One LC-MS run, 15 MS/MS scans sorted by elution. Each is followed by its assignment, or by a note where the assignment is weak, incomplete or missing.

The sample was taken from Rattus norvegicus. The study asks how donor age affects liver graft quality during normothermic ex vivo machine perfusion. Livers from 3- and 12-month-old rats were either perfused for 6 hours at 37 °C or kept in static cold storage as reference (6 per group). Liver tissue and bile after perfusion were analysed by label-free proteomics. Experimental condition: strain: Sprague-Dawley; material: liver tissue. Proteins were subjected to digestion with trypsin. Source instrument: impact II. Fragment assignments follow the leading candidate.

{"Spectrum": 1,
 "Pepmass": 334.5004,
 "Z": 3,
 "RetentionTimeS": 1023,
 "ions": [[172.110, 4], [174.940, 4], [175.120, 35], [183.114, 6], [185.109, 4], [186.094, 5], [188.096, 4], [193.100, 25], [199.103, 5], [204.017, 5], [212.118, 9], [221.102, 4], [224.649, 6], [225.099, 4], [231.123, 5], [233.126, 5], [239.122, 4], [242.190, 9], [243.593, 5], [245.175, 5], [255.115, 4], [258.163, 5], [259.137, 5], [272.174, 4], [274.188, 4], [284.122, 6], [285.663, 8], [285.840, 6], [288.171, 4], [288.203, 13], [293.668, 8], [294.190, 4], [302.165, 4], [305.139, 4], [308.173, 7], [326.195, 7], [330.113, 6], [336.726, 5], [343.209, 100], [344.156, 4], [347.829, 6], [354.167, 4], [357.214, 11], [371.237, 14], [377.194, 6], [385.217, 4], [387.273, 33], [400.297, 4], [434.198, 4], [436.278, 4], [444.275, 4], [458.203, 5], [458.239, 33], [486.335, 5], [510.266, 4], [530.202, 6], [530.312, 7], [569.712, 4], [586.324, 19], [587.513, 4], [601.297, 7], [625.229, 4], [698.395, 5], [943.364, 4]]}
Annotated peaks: nothing assigned
Likeliest peptide: none found

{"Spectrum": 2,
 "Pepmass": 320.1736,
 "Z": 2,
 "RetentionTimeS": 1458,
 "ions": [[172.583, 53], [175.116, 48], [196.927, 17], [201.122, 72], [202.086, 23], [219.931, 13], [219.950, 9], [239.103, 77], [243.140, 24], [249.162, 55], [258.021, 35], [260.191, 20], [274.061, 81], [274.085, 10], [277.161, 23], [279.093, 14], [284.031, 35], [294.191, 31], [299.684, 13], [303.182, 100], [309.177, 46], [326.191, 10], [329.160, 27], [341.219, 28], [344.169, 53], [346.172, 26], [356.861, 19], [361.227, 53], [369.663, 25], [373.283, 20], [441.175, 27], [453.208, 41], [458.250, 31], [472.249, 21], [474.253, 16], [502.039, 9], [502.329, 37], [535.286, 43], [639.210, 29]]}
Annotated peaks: nothing assigned
Likeliest peptide: unidentified

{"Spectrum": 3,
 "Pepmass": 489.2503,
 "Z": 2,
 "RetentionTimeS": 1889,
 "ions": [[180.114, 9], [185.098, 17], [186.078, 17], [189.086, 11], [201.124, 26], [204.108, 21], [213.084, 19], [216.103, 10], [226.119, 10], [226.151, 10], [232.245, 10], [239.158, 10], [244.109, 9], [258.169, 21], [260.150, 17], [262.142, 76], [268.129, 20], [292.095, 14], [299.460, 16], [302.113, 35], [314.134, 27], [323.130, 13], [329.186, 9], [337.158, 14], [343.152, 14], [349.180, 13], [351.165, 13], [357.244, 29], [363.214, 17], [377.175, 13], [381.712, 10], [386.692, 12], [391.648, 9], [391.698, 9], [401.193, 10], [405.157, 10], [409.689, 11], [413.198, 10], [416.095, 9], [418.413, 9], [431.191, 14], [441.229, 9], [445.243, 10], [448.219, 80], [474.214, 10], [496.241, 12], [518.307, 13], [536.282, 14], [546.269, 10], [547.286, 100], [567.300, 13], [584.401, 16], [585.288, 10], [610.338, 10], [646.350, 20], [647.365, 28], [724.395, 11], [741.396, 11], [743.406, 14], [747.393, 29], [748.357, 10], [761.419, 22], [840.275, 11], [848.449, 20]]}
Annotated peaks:
b2-H2O 213.084
y2 262.142
b3-H2O 314.134
b4-H2O 413.198
y3-NH3 431.191
y3 448.219
y4 547.286
y5 646.350
y6 747.393
y7 848.449
Likeliest peptide: ETTVVWDK - confident, 98%
Elemental formula: C44H68N10O15
Precursor error: -0.5 ppm
Order not shown by the fragments: D7-K8

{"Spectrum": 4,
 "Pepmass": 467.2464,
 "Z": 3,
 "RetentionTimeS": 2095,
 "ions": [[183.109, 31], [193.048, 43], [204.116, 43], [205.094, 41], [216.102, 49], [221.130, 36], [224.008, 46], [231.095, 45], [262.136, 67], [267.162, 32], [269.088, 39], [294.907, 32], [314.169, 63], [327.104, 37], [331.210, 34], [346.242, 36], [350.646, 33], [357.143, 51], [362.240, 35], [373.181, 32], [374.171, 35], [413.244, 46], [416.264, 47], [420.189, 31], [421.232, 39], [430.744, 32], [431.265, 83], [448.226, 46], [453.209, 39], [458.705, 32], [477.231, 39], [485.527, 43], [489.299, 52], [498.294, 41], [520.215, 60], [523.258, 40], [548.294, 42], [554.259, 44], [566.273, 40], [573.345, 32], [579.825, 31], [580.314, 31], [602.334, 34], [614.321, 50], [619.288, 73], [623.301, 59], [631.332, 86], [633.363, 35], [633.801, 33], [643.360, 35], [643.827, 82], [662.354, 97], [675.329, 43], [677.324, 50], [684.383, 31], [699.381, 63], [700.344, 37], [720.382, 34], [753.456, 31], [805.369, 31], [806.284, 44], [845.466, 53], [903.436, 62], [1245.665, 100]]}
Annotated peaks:
y2 262.136
b4 498.294
y4 520.215
y5 619.288
y10^2+ 643.827
y6 805.369
Likeliest peptide: IVREPWVEEDK - probable, 90%
Elemental formula: C63H98N16O20
Precursor error: +2.2 ppm
From protein: 4-hydroxyphenylpyruvate dioxygenase (Hpd, P32755)
Residues: 117-127
Order not shown by the fragments: V2-E4, D10-K11

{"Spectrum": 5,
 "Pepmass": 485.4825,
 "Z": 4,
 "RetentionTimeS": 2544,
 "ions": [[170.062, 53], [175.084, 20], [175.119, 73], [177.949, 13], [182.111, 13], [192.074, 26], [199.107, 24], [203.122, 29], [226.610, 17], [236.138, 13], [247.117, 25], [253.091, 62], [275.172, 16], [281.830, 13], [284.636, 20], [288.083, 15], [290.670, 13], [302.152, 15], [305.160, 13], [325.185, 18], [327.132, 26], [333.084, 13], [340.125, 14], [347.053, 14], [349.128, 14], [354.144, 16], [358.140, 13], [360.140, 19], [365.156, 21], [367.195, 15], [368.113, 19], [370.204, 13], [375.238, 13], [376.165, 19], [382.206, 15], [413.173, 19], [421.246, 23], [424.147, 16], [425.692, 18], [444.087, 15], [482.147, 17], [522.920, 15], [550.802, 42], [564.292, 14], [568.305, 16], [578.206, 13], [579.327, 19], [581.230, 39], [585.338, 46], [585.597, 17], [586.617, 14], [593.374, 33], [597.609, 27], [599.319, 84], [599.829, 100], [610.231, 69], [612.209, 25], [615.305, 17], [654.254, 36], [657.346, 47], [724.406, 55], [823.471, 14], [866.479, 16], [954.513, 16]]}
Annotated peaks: nothing assigned
Likeliest peptide: unassigned

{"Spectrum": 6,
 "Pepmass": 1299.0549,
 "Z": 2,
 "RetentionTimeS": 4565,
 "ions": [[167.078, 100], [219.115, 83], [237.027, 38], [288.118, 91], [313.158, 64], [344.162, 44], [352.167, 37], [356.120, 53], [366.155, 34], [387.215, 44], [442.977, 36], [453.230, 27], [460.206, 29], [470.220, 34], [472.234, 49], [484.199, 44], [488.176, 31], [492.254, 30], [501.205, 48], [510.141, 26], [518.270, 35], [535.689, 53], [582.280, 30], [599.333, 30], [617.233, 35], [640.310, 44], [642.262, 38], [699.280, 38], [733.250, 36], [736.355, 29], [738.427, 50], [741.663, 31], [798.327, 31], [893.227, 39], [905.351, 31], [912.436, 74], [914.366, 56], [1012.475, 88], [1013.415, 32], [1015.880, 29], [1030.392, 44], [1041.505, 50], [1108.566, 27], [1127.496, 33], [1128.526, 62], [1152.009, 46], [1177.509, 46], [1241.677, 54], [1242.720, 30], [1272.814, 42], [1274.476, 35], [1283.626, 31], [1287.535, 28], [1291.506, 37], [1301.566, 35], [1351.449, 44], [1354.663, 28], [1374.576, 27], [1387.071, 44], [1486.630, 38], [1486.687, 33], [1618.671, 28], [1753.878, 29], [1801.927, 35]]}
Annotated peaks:
y9 1012.475
y10 1127.496
y23^2+ 1152.009
y12 1283.626
y13 1354.663
Likeliest peptide: YMPGSAGMDTTMAGVDPFTGNSAYR - possible, 60%

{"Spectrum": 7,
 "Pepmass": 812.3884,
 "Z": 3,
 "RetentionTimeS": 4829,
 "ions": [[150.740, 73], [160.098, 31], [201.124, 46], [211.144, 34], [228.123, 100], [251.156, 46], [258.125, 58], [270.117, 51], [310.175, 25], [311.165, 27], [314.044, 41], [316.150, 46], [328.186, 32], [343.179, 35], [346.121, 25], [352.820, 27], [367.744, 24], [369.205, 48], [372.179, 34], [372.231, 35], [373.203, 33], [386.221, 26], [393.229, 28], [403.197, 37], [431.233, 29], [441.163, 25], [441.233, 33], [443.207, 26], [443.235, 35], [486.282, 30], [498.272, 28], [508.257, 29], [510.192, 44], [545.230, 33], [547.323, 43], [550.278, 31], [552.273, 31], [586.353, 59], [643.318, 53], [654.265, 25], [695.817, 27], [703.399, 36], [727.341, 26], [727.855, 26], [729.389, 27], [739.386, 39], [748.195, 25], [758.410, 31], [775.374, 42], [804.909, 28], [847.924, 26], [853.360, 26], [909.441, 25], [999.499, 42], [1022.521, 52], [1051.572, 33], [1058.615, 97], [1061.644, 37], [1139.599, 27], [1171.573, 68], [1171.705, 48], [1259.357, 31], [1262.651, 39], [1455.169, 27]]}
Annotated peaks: nothing assigned
Likeliest peptide: none found

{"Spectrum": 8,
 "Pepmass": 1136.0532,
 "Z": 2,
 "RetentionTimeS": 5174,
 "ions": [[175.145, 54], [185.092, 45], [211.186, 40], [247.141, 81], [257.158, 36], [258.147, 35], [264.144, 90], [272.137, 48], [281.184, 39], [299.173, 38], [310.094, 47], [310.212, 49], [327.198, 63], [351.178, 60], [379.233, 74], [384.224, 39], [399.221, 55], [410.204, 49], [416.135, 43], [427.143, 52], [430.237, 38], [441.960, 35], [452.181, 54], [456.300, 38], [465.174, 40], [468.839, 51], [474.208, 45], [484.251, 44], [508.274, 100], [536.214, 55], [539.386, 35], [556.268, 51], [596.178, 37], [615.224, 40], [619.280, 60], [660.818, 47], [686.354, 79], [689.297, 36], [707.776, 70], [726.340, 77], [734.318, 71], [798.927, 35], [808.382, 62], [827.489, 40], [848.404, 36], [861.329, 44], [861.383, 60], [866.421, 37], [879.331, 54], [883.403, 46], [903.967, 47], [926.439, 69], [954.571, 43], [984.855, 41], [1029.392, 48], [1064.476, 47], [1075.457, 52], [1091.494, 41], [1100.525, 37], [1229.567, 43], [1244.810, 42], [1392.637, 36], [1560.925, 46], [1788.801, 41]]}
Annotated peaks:
y6 726.340
y9 1075.457
y15 1788.801
Likeliest peptide: VAIAGAPVTVWMAYDTGYTER - possible, 50%

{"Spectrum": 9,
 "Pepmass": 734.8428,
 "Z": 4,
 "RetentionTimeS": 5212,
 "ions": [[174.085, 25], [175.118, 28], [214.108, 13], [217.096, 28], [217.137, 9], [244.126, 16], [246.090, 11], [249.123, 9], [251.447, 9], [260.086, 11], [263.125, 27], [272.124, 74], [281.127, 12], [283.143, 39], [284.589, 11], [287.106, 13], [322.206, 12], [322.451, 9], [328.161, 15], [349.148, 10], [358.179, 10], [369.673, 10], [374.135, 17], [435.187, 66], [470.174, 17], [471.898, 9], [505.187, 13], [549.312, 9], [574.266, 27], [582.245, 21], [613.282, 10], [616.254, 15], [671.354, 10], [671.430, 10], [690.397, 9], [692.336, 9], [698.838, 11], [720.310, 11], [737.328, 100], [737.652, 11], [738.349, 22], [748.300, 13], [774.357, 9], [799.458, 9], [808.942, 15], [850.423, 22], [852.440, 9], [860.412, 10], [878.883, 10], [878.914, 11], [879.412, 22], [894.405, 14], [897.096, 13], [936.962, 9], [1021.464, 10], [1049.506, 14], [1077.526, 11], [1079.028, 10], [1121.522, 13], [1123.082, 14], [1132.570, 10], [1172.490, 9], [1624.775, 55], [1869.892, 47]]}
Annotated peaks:
y1 175.118
y3^2+ 214.108
a3 244.126
int. SGD 260.086
b3 272.124
int. FNS 349.148
b4 435.187
y4 574.266
b5 582.245
y10^2+ 698.838
y5-NH3 720.310
y5 737.328
y6 850.423
y17^2+ 1077.526
y12 1624.775
Likeliest peptide: GDVYFNSGDLLMIDRENFIYFHDR - probable, 90%
Elemental formula: C133H190N34O40S
Precursor error: -6.1 ppm
Order not shown by the fragments: G1-V3, N6-S7, G8-M12, I13-D14, R15-F18, H22-D23

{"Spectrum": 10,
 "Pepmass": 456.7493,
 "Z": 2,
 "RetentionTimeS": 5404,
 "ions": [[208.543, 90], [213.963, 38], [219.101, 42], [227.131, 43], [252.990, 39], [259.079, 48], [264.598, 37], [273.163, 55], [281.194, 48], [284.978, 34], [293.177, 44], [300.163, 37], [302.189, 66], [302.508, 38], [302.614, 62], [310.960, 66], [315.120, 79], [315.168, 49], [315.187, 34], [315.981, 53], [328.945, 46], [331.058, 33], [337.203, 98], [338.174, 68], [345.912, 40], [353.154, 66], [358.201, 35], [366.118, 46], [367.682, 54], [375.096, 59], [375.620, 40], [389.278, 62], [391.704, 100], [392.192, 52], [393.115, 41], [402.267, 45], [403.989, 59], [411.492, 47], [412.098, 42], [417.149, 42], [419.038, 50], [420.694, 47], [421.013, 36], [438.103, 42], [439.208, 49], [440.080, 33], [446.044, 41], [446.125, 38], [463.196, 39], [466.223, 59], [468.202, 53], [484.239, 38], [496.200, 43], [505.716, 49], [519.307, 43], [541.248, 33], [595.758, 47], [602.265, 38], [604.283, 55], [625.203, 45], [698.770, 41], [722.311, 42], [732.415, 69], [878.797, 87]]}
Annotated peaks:
b2-NH3 259.079
b5 541.248
Likeliest peptide: M(ox)QAPPPKK - possible, 60%

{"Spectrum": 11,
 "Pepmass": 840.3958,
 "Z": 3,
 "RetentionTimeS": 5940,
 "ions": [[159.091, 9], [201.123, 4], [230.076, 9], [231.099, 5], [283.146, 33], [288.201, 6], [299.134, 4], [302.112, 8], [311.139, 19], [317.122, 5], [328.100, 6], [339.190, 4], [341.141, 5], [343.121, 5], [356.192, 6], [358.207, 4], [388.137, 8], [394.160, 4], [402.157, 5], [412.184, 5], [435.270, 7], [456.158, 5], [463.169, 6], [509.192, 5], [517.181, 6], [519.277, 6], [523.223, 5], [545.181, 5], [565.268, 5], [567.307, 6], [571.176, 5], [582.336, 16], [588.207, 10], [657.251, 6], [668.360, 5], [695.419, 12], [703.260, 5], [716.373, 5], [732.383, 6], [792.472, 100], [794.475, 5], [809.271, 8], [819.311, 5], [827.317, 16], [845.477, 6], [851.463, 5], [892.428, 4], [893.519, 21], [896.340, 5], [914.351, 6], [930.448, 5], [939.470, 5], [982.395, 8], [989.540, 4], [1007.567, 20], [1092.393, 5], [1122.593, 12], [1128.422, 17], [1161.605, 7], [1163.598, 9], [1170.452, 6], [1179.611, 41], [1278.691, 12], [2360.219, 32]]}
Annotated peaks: nothing assigned
Likeliest peptide: no reliable match
Part of the spectrum fits: FYTEDGNWDLVGNNTPIFFIR (3+), giving y2 288.201, b2 311.139, b3 412.184, y3 435.270, y4 582.336, y5 695.419, y6 792.472, b7 827.317, y7 893.519, y8 1007.567, b9 1128.422

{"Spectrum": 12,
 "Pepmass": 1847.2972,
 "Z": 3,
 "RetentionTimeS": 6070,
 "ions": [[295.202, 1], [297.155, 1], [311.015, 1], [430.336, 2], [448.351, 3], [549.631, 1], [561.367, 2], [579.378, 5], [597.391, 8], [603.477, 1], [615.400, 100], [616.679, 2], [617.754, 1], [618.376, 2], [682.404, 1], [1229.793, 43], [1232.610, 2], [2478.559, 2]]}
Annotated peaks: nothing assigned
Likeliest peptide: no reliable match

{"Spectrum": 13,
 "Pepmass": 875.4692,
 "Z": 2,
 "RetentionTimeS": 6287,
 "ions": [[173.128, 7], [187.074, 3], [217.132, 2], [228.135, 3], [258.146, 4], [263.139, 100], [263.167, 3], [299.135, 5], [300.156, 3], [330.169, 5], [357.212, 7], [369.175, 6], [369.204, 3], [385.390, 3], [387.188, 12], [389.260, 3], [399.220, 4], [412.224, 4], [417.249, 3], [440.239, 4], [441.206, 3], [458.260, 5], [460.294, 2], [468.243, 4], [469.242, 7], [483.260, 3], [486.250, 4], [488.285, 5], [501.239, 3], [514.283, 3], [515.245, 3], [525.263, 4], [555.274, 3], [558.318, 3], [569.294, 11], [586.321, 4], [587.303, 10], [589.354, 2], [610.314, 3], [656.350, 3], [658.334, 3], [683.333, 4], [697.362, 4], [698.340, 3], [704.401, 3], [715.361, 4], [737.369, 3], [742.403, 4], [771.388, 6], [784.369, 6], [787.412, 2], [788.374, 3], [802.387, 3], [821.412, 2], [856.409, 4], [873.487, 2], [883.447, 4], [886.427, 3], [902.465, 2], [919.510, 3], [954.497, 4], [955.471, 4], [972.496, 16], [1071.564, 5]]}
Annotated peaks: nothing assigned
Likeliest peptide: no peptide assigned

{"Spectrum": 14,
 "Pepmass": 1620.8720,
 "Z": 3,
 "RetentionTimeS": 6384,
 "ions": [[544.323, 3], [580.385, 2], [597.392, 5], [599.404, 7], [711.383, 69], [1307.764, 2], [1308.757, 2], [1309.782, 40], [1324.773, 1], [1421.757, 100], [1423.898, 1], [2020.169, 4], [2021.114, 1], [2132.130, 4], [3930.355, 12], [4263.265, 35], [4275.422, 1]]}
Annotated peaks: nothing assigned
Likeliest peptide: no reliable match

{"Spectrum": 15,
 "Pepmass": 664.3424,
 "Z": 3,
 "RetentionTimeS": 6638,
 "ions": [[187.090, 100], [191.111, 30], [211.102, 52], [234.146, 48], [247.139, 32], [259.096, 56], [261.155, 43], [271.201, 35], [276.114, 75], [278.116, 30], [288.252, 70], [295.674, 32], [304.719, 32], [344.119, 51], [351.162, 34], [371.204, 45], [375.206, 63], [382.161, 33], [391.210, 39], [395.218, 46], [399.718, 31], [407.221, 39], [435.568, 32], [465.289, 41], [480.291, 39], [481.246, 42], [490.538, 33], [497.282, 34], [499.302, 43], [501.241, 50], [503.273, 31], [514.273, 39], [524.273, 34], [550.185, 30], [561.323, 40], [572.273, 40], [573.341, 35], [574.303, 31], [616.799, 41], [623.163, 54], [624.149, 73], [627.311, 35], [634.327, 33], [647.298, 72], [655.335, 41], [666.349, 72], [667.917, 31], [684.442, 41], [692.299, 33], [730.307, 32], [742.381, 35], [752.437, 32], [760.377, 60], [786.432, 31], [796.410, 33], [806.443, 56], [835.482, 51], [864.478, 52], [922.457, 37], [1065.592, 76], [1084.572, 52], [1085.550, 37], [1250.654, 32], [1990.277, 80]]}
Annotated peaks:
y2 234.146
b2 259.096
y4 480.291
b4-H2O 501.241
y9^2+ 514.273
b5 647.298
b6-H2O 742.381
b6 760.377
y8 864.478
y10 1084.572
Likeliest peptide: EELFQLFGYGEVVFVSK - probable, 95%
Elemental formula: C96H139N19O27
Precursor error: -1.7 ppm
Order not shown by the fragments: L3-Q5, G10-V13, F14-V15, S16-K17